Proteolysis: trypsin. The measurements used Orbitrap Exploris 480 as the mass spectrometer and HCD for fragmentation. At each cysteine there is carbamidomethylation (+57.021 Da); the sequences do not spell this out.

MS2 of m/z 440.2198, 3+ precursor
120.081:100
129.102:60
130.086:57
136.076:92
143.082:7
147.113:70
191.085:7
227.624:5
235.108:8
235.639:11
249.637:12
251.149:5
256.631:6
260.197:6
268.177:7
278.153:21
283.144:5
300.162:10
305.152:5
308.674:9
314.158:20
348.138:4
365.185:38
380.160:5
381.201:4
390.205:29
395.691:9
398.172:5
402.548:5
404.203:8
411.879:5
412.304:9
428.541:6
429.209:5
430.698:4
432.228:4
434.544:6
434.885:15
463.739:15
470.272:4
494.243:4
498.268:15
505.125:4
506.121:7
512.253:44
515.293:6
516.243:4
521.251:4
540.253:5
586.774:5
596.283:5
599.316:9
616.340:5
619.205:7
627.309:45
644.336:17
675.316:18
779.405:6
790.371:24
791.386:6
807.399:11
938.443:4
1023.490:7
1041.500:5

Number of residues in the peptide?
Residue count: 10.

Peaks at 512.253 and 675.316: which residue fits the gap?
The spacing comes out at 163.063. That corresponds to tyrosine (Y), residue mass 163.063.

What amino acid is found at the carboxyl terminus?
Lysine, K.

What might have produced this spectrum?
{"KRTEEYFSMK": "99%"}

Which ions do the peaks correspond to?
120.08  imm(F)
129.10  y1-H2O
130.09  y1-NH3
136.08  imm(Y)
147.11  y1
235.11  internal FS
249.64  b4-NH3++
256.63  y4++
268.18  b2-NH3
278.15  y2
314.16  b5-NH3++
365.19  y3
380.16  internal YFS-H2O
395.69  b6-NH3++
398.17  internal YFS
404.20  b6++
434.54  p-NH3+++
494.24  y4-H2O
498.27  b4-NH3
512.25  y4
515.29  b4
516.24  internal RTEE
521.25  b8++
586.77  b9++
616.34  a5
627.31  b5-NH3
644.34  b5
675.32  y5
779.41  a6
790.37  b6-NH3
807.40  b6
1023.49  b8-H2O
1041.50  b8

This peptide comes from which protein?
TBC1 domain family member 15 (LOC113497212, A0A7E5VVT0), residues 350 to 359.

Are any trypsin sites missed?
2, located after K1 and R2.